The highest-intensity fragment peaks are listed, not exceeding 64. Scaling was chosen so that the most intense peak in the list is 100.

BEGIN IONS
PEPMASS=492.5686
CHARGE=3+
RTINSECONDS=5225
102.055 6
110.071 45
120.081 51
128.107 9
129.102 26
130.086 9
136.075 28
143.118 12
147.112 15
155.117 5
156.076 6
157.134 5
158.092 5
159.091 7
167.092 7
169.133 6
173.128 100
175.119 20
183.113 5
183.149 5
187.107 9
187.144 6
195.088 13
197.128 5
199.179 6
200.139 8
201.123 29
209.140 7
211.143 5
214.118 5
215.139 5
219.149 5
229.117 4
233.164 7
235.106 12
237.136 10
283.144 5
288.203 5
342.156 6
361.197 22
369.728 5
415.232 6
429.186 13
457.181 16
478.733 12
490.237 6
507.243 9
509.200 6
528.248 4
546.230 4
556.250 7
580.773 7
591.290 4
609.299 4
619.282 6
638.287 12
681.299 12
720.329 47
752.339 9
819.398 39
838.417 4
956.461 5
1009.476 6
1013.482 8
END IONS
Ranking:
1) TVDFGHVTEEWR	99%
Theoretical neutral mass: 1474.6841 Da
Bonds covered: 10 of 11
From protein: Synaptotagmin-1 (Syt1, P46096)
Location: 249-260
Peptide ends: one end was not made by the enzyme
Ion assignments: 175.119 -> y1, 361.197 -> y2, 490.237 -> y3, 619.282 -> y4, 720.329 -> y5, 819.398 -> y6, 956.461 -> y7, 478.733 -> y7^2, 1013.482 -> y8, 507.243 -> y8^2, 580.773 -> y9^2, 638.287 -> y10^2, 201.123 -> b2, 158.092 -> y1-NH3, 183.113 -> b2-H2O, 173.128 -> a2, 167.092 -> internal GH-CO, 195.088 -> internal GH, 209.140 -> internal HV-CO, 237.136 -> internal HV, 342.156 -> internal FGH, 457.181 -> internal DFGH, 102.055 -> imm(E), 110.071 -> imm(H), 120.081 -> imm(F), 159.091 -> imm(W)

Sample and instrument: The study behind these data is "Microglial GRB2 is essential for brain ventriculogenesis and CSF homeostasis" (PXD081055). Material from Mus musculus was analysed. Experimental condition: material: whole brain; genotype: wild type (Grb2 fl/fl control). Proteolytic enzyme: trypsin. Tandem mass spectra were obtained on Q Exactive Plus by means of HCD fragmentation.